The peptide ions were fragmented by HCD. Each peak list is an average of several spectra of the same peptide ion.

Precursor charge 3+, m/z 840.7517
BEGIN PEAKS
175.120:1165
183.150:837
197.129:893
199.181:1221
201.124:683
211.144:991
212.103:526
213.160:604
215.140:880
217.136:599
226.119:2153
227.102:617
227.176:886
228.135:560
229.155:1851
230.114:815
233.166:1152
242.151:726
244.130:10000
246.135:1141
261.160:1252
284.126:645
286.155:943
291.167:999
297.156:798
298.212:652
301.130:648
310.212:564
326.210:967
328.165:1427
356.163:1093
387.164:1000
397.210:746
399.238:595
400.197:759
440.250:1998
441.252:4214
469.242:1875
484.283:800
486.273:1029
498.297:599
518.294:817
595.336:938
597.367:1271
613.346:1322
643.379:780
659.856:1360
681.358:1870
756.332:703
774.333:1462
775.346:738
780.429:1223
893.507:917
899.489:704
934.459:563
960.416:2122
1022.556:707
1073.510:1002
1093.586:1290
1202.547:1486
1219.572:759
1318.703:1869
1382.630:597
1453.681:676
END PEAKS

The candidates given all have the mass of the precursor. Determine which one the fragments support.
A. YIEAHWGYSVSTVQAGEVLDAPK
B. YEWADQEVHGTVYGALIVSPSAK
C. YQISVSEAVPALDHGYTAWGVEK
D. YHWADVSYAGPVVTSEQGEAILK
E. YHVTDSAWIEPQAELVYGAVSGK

E = YHVTDSAWIEPQAELVYGAVSGK. b and y ion matches: 1 for A, 0 for B, 1 for C, 1 for D and 15 for E.

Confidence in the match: 99%
Peaks accounted for:
226.119	int(VSG-18)
228.135	int(GAV)
244.130	int(VSG)
291.167	y3
297.156	int(PQA)
301.130	b2
400.197	b3
518.294	y6
659.856	y13^2+
681.358	y7
756.332	b7-18
774.333	b7
775.346	b7 isotope
780.429	y8
893.507	y9
960.416	b8
1022.556	y10
1073.510	b9
1093.586	y11
1202.547	b10
1318.703	y13